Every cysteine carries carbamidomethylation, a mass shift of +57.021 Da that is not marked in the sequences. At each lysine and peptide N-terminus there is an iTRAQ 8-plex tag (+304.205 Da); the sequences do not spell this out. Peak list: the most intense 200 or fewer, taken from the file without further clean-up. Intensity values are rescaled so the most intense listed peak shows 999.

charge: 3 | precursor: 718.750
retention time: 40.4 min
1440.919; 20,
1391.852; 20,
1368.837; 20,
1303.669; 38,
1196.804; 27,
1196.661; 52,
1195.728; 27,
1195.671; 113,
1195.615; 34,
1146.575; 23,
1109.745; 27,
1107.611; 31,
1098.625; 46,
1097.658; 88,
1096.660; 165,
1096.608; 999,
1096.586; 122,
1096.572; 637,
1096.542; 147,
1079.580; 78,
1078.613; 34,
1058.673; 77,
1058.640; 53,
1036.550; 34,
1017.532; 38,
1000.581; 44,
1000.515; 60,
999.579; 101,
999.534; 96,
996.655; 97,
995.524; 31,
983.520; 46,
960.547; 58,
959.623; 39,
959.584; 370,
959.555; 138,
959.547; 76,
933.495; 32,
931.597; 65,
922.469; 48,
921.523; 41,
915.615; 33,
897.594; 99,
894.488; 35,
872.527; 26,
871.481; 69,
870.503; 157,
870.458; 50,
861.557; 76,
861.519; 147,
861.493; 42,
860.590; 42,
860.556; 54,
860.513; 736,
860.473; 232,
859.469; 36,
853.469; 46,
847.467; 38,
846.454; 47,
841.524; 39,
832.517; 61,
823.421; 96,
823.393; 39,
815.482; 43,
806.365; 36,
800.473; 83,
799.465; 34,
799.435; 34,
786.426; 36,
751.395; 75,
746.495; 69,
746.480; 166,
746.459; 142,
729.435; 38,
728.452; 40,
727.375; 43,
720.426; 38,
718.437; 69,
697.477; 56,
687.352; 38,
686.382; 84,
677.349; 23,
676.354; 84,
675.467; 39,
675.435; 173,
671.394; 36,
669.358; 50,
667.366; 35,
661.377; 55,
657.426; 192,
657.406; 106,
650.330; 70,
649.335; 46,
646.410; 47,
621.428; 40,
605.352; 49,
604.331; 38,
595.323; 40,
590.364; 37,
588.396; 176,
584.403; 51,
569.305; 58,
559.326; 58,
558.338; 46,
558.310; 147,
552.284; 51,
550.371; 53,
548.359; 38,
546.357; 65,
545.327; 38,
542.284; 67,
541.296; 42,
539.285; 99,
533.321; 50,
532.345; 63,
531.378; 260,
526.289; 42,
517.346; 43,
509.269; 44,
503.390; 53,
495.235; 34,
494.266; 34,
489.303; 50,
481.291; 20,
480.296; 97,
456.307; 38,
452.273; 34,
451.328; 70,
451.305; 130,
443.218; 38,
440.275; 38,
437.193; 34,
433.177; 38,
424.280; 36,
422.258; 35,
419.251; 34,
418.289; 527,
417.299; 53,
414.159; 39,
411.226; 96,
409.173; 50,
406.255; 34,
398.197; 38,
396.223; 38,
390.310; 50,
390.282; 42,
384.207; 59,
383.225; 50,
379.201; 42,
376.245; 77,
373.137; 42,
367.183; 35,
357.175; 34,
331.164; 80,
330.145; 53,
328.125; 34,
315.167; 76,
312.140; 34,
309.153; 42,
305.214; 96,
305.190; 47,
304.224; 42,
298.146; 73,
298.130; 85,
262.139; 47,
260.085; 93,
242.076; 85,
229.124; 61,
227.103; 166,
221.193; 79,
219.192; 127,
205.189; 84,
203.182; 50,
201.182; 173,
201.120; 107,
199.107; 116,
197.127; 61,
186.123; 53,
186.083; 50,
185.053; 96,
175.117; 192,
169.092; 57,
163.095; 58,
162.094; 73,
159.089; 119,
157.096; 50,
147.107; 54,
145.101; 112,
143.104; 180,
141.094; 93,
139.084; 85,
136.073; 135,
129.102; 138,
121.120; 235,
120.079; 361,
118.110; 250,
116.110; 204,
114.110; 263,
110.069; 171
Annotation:
175.12 y1 +R
558.31 y4 +HFV
686.38 y5 +Q
799.47 y6 +L
870.50 y7 +A
999.53 y8 +E
1096.59 y9 +P
1195.67 y10 +V
418.29 b1 +L
531.38 b2 +L
588.40 b3 +G
675.44 b4 +S
746.48 b5 +A
860.51 b6 +N
959.58 b7 +V
1058.64 b8 +V
541.30 y4-NH3
853.47 y7-NH3
1079.58 y9-NH3
860.47 y16-NH3(2+)
657.43 b4-H2O
728.45 b5-H2O
503.39 a2
832.52 a6
411.23 int(PEAL)
110.07 imm. H
305.21 cleaved tag
114.11 reporter
116.11 reporter
118.11 reporter
121.12 reporter
Candidate: LLGSANVVPEALQHFVR (confidence 99%)
Matched intensity: 32% | Protein: Molecule interacting with CasL protein 1 (MICAL1, A0ABI7VWA0) | Location: 358-374 | Observed mass: 2153.228 Da | Order taken from the database: H14-V16

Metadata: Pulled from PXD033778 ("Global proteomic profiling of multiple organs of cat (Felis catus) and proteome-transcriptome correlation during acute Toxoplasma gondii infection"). Species sampled: Felis catus. Recorded for this sample: time: 7 days post-infection. Enzymatic digestion was performed using trypsin. What were the spectra measured on? TripleTOF 5600.